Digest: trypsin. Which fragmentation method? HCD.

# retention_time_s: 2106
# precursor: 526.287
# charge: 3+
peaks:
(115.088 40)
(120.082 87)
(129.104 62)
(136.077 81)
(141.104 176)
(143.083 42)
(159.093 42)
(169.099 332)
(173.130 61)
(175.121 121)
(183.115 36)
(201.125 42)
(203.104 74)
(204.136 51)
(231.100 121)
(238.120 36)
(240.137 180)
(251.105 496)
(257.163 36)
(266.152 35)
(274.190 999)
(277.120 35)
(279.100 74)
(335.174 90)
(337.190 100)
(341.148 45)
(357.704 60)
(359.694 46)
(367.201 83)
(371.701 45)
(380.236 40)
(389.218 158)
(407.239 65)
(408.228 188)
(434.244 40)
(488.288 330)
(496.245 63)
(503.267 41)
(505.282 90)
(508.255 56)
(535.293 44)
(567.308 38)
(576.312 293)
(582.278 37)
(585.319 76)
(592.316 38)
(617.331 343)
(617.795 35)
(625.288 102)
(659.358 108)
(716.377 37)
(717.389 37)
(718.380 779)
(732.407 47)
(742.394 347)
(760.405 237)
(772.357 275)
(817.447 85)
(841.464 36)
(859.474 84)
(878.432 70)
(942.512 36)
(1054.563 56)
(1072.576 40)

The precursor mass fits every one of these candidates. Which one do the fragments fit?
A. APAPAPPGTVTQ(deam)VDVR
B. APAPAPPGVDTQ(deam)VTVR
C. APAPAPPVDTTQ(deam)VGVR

The answer is A, APAPAPPGTVTQ(deam)VDVR.

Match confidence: 0.98
Assignments: a2 (141.104), b2 (169.099), TV-CO internal (173.130), y1 (175.121), TV-H2O internal (183.115), TV internal (201.125), TQ(deam)-CO internal (203.104), TQ(deam) internal (231.100), b3 (240.137), y2-NH3 (257.163), PAP internal (266.152), y2 (274.190), b4 (337.190), y6²⁺ (359.694), a5 (380.236), y3 (389.218), b5 (408.228), PAPAP internal (434.244), y4 (488.288), b6 (505.282), y11-H2O²⁺ (576.312), y11²⁺ (585.319), y5 (617.331), b8 (659.358), y6 (718.380), a9 (732.407), b9-H2O (742.394), b9 (760.405), y7 (817.447), b10-H2O (841.464), b10 (859.474), b11-H2O (942.512), y10-H2O (1054.563), y10 (1072.576)